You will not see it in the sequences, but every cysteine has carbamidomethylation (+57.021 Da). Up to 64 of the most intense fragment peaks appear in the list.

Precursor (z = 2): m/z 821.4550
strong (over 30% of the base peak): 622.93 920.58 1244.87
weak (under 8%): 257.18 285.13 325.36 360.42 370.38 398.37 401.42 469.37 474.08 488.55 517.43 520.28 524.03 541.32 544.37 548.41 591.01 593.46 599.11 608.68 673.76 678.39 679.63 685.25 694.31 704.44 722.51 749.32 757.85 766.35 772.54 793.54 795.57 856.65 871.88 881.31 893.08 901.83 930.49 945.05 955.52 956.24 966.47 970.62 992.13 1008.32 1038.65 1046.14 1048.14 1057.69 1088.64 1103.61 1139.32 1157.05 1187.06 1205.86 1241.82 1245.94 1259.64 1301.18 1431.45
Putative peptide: [Acetyl]-ELIPNIPFQM[Oxidation]LLR, probability 80%
Neutral mass: 1640.895 Da
Annotation: 285.13 (b2), 398.37 (b3), 517.43 (y8(2+)), 622.93 (y10(2+)), 679.63 (y11(2+)), 704.44 (b6-H2O), 722.51 (b6), 920.58 (y7), 1241.82 (b10), 1244.87 (y10), 1245.94 (y10 13C)

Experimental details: Sample organism: Homo sapiens. BioID proximity biotinylation was used to map the in-cell neighbours of the invadopodia protein Tks5 in MDA-MB-231 breast cancer cells seeded on gelatin. Biotinylated proteins captured from cells expressing full-length Tks5-BirA*, PX-domain-deleted Tks5-BirA* (short form, not localized to invadopodia) or BirA* alone were compared by label-free quantification, with biological duplicates each injected three times. Experimental condition: strain: MDA-MB-231; material: cells; extract: avidin pulldown of biotinylated proteins. Digested with trypsin. Spectra were acquired on LTQ Orbitrap Velos. MS2 resolution: low (0.5 m/z tolerance).